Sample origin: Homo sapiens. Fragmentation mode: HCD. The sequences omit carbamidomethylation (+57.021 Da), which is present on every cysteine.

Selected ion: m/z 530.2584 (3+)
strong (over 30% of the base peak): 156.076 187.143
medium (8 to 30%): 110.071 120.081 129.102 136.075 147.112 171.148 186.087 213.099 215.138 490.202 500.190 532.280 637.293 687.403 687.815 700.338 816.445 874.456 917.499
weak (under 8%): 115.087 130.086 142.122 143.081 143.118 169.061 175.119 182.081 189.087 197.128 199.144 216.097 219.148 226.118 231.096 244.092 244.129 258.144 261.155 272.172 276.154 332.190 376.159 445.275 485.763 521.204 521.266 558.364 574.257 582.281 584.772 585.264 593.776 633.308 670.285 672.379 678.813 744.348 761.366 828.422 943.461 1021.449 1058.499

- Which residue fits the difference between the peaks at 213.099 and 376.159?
  The difference is 163.060, which corresponds to tyrosine (Y), residue mass 163.063.

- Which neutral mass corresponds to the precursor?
  With 1.00728 as the proton mass, (m/z − 1.00728) × 3 = 1587.753 Da.

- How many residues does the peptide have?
  It has 14 residues.

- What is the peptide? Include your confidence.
  - TLTSQDDKPLNYGH, confident, 99%

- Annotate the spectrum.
  187.143 -> a2; 156.076 -> y1; 215.138 -> b2; 700.338 -> y6; 687.815 -> y12(2+); 110.071 -> immonium H; 213.099 -> y2; 136.075 -> immonium Y; 637.293 -> y11(2+); 490.202 -> y4; 376.159 -> y3; 585.264 -> y10-NH3(2+); 244.129 -> DK internal; 943.461 -> y8; 593.776 -> y10(2+); 197.128 -> b2-H2O; 678.813 -> y12-H2O(2+); 584.772 -> y10-H2O(2+); 216.097 -> SQ internal; 244.092 -> QD internal; 189.087 -> TS internal

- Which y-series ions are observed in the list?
  y1, y2, y3, y4, y6, y8, y10, y11 and y12.

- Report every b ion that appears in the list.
  b2.

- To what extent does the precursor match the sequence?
  m/z (calc) = 530.2582; error = +0.3 ppm.

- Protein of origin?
  NF-kappa-B-activating protein (NKAP, Q8N5F7), residues 298 to 311.